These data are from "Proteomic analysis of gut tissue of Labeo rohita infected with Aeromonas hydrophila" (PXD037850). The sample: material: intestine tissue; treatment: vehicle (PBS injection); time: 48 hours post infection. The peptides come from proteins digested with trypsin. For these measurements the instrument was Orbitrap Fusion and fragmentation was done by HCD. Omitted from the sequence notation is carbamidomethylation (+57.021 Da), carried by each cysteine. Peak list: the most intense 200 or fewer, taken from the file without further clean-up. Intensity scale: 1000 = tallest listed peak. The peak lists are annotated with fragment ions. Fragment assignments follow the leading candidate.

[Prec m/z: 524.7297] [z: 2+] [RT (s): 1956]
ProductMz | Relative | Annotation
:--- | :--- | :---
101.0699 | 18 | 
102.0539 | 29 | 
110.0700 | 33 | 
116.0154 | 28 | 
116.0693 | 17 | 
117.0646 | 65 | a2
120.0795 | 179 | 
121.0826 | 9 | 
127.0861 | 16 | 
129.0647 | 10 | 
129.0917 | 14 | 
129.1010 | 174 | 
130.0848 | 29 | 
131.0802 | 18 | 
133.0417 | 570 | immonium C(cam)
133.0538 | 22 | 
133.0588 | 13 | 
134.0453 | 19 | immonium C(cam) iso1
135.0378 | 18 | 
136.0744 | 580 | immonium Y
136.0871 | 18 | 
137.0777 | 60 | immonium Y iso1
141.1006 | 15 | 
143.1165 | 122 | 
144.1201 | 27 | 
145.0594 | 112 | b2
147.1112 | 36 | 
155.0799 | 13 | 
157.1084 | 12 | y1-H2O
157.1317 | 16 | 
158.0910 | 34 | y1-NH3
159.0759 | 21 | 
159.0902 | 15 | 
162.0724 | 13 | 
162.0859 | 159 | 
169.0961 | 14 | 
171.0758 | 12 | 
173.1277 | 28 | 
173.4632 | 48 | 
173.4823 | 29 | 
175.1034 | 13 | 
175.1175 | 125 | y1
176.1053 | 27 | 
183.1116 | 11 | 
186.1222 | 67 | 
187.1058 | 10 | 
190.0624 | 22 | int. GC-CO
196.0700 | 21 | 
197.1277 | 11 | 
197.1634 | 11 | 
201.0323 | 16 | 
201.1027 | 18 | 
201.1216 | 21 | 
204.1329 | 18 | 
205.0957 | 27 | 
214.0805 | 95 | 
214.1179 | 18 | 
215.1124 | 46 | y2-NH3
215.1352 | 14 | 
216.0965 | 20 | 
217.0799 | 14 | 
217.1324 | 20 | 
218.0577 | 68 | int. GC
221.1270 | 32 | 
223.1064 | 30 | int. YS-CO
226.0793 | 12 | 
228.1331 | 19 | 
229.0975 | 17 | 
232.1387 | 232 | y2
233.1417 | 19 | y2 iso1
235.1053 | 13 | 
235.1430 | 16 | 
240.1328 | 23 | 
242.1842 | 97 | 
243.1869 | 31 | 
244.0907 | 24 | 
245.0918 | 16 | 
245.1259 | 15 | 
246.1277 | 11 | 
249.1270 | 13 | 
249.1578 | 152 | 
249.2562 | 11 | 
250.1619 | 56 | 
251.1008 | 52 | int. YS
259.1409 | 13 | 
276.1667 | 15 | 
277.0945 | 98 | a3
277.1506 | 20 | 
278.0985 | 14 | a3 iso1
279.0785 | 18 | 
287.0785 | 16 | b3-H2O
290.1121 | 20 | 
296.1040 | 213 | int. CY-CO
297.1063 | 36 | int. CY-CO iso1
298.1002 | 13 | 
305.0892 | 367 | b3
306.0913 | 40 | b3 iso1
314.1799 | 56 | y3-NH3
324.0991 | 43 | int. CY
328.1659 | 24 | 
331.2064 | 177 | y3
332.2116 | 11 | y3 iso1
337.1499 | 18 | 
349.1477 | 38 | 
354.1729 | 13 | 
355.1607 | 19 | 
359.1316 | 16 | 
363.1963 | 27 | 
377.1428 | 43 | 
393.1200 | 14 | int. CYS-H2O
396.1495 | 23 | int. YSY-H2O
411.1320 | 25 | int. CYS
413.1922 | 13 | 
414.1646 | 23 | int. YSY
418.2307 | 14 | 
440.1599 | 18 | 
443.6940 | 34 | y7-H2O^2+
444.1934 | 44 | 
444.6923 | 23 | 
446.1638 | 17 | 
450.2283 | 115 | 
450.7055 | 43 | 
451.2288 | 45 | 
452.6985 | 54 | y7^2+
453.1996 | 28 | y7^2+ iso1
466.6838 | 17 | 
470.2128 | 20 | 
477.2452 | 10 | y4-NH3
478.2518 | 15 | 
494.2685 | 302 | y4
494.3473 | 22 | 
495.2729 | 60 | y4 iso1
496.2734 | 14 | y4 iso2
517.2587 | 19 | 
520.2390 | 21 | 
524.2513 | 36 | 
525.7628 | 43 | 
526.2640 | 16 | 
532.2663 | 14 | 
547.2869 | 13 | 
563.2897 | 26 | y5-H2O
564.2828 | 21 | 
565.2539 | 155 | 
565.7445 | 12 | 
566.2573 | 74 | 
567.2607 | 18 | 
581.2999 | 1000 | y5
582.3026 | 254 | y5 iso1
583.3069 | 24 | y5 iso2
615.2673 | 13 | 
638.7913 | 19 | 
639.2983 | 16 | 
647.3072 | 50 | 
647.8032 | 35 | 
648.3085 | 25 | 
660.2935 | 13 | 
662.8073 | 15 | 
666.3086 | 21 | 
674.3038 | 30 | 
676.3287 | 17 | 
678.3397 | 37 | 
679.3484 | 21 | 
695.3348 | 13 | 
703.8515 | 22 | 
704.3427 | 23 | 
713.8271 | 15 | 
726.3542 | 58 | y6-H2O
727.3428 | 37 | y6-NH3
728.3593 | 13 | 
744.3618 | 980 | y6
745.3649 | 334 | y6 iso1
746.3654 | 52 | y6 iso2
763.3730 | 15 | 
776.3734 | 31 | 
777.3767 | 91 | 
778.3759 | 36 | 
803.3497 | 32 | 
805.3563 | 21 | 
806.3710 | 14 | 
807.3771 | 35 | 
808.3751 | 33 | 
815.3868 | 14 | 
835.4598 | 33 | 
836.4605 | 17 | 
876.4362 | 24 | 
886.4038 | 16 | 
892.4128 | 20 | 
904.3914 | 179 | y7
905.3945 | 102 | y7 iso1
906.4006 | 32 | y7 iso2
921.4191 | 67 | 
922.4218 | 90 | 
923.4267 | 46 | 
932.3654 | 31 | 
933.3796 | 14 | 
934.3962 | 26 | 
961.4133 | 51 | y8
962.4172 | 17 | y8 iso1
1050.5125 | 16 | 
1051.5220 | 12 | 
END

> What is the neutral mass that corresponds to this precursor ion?
First m/z − 1.00728, then × 2: 1047.445 Da.

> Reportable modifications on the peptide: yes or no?
None.

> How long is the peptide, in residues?
9 amino acid residues.

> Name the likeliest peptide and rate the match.
  SGCYSYVGR - almost certain

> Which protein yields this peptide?
Metalloendopeptidase (H4Q32_001438, A0ABQ8MI51), residues 409 to 417 (not unique: other genes encoding it, 2).

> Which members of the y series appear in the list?
y1, y2, y3, y4, y5, y6, y7 and y8.

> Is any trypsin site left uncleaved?
Count: 0.

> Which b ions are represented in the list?
b2 and b3.